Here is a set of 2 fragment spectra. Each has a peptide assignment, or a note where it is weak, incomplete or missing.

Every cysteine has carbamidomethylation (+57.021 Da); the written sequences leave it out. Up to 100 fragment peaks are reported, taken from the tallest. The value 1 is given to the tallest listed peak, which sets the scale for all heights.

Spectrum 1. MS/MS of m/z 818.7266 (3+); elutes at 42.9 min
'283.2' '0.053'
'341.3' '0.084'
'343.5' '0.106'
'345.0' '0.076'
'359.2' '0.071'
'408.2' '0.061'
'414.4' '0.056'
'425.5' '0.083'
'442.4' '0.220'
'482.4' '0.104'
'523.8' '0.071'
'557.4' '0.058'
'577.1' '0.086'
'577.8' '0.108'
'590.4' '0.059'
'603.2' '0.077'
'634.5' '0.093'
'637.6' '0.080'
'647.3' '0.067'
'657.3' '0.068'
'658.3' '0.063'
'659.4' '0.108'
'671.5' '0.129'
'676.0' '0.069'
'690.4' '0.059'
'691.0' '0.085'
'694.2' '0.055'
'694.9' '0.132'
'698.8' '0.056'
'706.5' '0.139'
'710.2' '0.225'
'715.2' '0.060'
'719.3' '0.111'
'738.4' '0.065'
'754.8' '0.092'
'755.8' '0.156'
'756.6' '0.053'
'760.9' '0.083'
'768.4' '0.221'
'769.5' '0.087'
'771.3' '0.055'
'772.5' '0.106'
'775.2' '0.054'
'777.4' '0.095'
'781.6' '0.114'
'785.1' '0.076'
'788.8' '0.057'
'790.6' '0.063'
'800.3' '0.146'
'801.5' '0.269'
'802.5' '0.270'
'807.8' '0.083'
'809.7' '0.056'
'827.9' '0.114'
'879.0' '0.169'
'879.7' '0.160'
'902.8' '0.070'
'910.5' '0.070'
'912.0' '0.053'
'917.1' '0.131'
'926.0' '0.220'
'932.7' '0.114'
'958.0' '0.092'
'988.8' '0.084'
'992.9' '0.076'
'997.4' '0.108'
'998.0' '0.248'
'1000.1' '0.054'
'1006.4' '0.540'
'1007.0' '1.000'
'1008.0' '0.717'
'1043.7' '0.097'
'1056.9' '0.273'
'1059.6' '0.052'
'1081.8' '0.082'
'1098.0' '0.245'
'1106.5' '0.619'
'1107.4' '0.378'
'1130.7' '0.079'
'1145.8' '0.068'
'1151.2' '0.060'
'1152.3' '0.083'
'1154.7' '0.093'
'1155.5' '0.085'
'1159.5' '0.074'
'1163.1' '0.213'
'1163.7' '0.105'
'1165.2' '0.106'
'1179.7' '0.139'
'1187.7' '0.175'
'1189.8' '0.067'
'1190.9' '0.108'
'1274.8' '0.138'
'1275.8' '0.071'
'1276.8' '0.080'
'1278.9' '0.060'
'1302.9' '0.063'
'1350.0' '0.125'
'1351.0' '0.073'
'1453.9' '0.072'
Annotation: 557.4 [y4+], 771.3 [y6+ +IT], 1059.6 [y8+ +QC], 1130.7 [y9+ +A], 1187.7 [y10+ +G], 1274.8 [y11+ +S], 706.5 [y12++ +H], 958.0 [y17++], 1006.4 [y18++ +P], 671.5 [y18+++], 1106.5 [y20++ +TV], 1163.1 [y21++ +I], 343.5 [b3+ +KIT], 442.4 [b4+ +V], 1179.7 [b11+], 590.4 [b11++], 1275.8 [y11+ isotope]
Top candidate: KITVPGNFQGHSGAQCITCSYK selected as M+1 - 90%

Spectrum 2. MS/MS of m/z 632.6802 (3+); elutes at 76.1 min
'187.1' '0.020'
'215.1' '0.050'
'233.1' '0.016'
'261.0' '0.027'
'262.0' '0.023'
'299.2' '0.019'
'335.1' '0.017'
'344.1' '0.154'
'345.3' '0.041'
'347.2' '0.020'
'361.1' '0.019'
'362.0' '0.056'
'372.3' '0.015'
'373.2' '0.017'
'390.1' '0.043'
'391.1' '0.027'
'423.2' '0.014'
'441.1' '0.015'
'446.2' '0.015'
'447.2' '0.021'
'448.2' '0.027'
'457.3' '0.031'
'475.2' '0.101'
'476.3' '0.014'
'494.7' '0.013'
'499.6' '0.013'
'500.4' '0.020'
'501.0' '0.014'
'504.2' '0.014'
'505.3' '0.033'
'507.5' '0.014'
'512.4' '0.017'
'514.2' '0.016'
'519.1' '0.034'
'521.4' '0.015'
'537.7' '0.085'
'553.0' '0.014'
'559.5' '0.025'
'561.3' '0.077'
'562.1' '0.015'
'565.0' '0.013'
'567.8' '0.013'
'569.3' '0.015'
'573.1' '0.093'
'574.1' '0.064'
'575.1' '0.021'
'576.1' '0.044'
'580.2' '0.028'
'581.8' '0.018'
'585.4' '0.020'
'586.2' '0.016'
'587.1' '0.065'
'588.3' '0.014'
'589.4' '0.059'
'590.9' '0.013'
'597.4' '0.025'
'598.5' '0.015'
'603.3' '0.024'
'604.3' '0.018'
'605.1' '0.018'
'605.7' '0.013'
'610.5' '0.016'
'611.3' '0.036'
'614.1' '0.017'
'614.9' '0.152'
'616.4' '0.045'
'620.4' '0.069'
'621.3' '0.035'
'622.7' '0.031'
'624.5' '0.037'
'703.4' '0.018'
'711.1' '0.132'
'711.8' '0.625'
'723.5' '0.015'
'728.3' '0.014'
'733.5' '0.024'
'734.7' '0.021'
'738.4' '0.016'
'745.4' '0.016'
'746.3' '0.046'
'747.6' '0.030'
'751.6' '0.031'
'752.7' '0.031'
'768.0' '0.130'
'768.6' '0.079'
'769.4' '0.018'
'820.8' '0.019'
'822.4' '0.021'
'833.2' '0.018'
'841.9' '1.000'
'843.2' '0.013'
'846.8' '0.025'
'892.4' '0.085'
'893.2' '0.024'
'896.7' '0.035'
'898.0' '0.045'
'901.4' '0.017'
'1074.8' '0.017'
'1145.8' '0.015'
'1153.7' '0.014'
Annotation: 390.1 [y3+ +SKR], 505.3 [y4+ +N(+0.98)], 746.3 [y6+ +IQ], 537.7 [y9++ +NDV], 573.1 [y10++ +A], 711.8 [y12++ +YL], 768.0 [y13++ +L], 841.9 [y14++ +F], 892.4 [y15++ +T], 215.1 [b2+ +LT], 362.0 [b3+ +F], 475.2 [b4+ +L], 822.4 [b7+ +YLA], 344.1 [b3-H2O+], 457.3 [b4-H2O+], 187.1 [a2+], 447.2 [a4+], 476.3 [b4+ isotope]
Top candidate: LTFLYLANDVIQN(+0.98)SKR - 70% / LTFLYLANDVIQ(+0.98)NSKR - 20% / LTFLYLAN(+0.98)DVIQNSKR - 5%
The doubt is over which residue is modified.

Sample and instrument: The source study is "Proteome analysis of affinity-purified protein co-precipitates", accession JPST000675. Taxon: Homo sapiens. Sample details: strain: HEK293T; material: nucleosome/chromatin fraction; extract: affinity purification. Protein cleavage by trypsin. Fragment masses are of low resolution, good to about 0.5 m/z.